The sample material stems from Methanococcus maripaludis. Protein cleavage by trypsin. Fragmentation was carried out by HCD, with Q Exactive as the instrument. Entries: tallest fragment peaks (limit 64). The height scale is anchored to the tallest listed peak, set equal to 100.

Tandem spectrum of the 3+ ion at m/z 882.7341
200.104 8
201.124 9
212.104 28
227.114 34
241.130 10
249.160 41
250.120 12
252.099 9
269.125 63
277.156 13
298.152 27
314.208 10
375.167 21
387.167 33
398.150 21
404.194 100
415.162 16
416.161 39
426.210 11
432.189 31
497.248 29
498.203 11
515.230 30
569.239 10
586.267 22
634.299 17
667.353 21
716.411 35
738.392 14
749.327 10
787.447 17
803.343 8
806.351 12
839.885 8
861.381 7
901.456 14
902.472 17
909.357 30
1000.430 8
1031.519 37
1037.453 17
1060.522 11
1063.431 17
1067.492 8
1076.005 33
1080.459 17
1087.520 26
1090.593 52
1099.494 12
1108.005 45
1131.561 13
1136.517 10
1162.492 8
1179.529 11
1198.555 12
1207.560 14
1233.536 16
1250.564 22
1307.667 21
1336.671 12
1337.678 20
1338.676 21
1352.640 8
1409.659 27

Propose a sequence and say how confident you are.
GPNYPNYAM[Oxidation]NVGHQGEYAGIAQAAH
Reliability: 99%

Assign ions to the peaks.
a4 at 404.194, b3 at 269.125, y21 2+ at 1108.005, y2 at 227.114, y21-CH4SO 2+ at 1076.005, b4 at 432.189, y5 at 497.248, y3 at 298.152, y14 at 1409.659, y11 at 1087.520, int. PNYPN at 586.267, y7 at 667.353, int. PNY at 375.167, b4-NH3 at 415.162, y9 at 901.456, y8 at 738.392, b7 at 806.351, y12-NH3 at 1198.555, y21-NH3 2+ at 1099.494, y4 at 426.210, a3 at 241.130, int. PNYPNY at 749.327, b3-NH3 at 252.099, y13 at 1352.640

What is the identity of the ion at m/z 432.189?
mz=432.189; ion=b4; description=the first 4 residues (GPNY), charge 1+